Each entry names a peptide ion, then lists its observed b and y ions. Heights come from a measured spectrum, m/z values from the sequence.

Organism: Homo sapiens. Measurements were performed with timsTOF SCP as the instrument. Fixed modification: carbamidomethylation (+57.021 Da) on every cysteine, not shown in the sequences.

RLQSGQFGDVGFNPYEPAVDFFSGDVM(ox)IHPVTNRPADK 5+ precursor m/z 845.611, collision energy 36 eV
409.219	61	b7++
485.283	100	b4
586.331	76	y5
703.844	80	b13++
817.432	56	b7
833.422	63	y15++
876.939	85	y16++
898.424	50	b16++
900.490	85	y8
950.473	63	y17++
989.480	47	b9
997.543	35	y9
1024.007	68	y18++
1088.548	25	b10
1215.099	20	y22++

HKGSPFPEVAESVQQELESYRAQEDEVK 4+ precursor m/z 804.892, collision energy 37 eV
266.161	8	b2
440.719	65	b8++
654.336	24	b6
683.344	65	b13++
862.410	100	y14++
880.431	47	b8
926.440	100	y15++
1019.490	99	y17++
1084.011	71	y18++

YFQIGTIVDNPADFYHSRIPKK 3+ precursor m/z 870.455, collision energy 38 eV
439.198	100	b3
552.282	60	b4
609.303	36	b5
710.351	5	b6
786.918	29	y13++
823.435	9	b7
865.537	23	y7
893.965	30	y15++
950.507	47	y16++
1001.031	47	y17++
1029.542	42	y18++
1150.113	62	y20++

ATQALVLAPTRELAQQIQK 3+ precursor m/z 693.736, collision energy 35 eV
275.171	61	y2
301.151	83	b3
358.208	72	y6++
372.188	58	b4
388.255	50	y3
485.272	64	b5
584.340	54	b6
656.373	94	y11++
691.891	95	y12++
697.424	78	b7
715.410	54	y6
748.433	100	y13++
797.967	54	y14++
854.509	69	y15++
890.028	85	y16++

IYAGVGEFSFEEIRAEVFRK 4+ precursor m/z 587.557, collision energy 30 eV
405.213	71	b4
561.303	86	b6
574.333	89	y9++
638.854	72	y10++
690.346	71	b7
712.388	100	y11++
755.904	94	y12++
829.438	55	y13++
837.414	28	b8
922.471	67	y15++
1200.557	85	b11

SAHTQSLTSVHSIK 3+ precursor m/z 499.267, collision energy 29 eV
292.182	100	y5++
296.135	77	b3
347.229	46	y3
442.764	45	y8++
484.288	45	y4
486.280	25	y9++
525.242	72	b5
583.356	45	y5
612.274	52	b6
670.388	50	y6
725.358	57	b7
771.436	60	y7
884.520	50	y8

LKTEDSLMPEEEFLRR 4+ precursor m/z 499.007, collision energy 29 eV
296.190	60	y4++
360.711	73	y5++
425.233	53	y6++
444.304	33	y3
459.734	40	b8++
472.277	21	b4
489.754	56	y7++
538.280	100	y8++
587.304	20	b5
591.373	20	y4
603.800	42	y9++
660.342	25	y10++
674.336	56	b6
720.415	36	y5
787.420	46	b7
849.458	21	y6
918.460	29	b8
978.500	17	y7
1075.553	15	y8

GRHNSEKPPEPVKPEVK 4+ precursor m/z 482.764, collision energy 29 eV
351.189	43	b3
398.750	44	y7++
405.204	65	b7++
453.731	91	b8++
472.277	41	y4
502.257	49	b9++
560.324	72	y10++
566.778	100	b10++
600.372	34	y5
664.839	61	b12++
681.306	55	b6
699.440	34	y6
796.493	32	y7
809.401	29	b7
841.934	80	b15++

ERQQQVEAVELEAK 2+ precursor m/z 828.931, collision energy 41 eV
218.150	61	y2
414.210	63	b3
460.277	55	y4
542.268	94	b4
589.319	31	y5
688.388	34	y6
759.425	50	y7
769.395	100	b6
898.438	65	b7
987.536	55	y9
1068.543	45	b9
1197.586	46	b10